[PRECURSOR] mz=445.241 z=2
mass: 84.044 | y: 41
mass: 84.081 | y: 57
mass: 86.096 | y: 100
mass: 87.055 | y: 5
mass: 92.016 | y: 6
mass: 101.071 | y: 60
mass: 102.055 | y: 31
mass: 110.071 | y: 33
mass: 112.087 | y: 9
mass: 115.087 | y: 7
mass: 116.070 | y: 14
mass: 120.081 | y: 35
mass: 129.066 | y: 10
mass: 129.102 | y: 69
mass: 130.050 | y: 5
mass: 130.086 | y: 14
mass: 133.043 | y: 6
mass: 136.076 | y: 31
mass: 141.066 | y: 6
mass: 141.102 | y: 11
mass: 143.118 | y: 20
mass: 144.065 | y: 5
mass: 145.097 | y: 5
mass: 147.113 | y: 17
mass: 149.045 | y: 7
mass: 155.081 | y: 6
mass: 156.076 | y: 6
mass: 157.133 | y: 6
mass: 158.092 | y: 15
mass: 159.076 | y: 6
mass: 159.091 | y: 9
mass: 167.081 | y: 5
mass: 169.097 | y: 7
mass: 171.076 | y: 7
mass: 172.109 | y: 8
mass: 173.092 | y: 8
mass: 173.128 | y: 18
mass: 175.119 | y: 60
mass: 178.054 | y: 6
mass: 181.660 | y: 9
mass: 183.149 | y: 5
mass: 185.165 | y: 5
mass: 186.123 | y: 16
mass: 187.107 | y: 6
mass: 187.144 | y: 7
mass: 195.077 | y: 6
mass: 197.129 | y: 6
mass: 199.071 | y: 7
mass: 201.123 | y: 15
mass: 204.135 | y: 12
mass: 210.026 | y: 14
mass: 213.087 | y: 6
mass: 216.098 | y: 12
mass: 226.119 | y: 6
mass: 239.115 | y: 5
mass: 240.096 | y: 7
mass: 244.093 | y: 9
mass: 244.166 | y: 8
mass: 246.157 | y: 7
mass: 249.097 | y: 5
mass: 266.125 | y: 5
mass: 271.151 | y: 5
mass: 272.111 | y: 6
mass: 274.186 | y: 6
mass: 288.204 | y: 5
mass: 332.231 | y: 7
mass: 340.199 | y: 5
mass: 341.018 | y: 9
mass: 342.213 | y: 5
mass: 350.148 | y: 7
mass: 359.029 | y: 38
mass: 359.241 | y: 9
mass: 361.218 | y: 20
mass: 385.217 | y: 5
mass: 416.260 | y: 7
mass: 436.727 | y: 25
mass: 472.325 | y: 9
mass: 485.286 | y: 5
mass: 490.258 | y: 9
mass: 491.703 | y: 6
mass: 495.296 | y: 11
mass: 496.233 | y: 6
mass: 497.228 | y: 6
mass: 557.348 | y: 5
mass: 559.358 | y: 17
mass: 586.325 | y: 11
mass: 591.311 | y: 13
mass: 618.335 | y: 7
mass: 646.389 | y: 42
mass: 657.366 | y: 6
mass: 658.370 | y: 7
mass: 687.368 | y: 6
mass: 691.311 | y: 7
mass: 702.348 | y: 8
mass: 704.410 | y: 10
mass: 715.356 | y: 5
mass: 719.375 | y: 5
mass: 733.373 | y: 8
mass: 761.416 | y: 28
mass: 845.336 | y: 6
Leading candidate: [Carbamidomethyl]-ADSSLLAR
Assignment confidence: 0.80
Matched peaks: 86.096 [imm. L/I]; 101.071 [a1]; 112.087 [imm. R-NH3]; 129.066 [b1]; 158.092 [y1-NH3]; 175.119 [y1]; 216.098 [a2]; 244.093 [b2]; 246.157 [y2]; 342.213 [y3-NH3]; 359.241 [y3]; 436.727 [prec-NH3^2]; 472.325 [y4]; 559.358 [y5]; 646.389 [y6]; 687.368 [a7]; 715.356 [b7]; 761.416 [y7]

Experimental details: This sample is of Mus musculus origin. Cleavage enzyme: trypsin. The peptide ions were fragmented by HCD; the mass spectrometer was Orbitrap Eclipse.